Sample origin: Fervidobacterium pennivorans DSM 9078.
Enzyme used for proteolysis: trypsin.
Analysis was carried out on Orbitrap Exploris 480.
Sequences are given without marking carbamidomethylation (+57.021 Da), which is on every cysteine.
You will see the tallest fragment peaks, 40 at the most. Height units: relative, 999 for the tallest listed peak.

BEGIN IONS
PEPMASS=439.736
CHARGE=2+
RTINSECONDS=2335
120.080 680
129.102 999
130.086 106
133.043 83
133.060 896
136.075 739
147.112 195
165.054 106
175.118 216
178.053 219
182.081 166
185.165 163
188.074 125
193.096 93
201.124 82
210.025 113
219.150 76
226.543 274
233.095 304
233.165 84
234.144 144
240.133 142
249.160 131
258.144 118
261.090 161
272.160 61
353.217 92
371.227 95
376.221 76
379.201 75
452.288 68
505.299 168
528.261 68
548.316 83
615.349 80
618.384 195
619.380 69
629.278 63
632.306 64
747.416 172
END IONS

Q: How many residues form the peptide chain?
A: Number of residues: 8.

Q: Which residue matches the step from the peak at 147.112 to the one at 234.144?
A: The residue mass of serine (S) is 87.032, which matches the gap of 87.032.

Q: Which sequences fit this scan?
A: MEIGTLSK
Probability correct: 0.99

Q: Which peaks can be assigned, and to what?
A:
129.102 y(1)-H2O
130.086 y(1)-NH3
147.112 y(1)
233.095 a(2)
234.144 y(2)
261.090 b(2)
505.299 y(5)
618.384 y(6)
747.416 y(7)

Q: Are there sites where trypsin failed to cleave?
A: The peptide contains none.

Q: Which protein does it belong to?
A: 8-amino-7-ketopelargonate synthase (Ferpe_1636, H9UDV1), residues 236 to 243.

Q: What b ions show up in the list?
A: b2.

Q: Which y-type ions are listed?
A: y1, y2, y5, y6 and y7.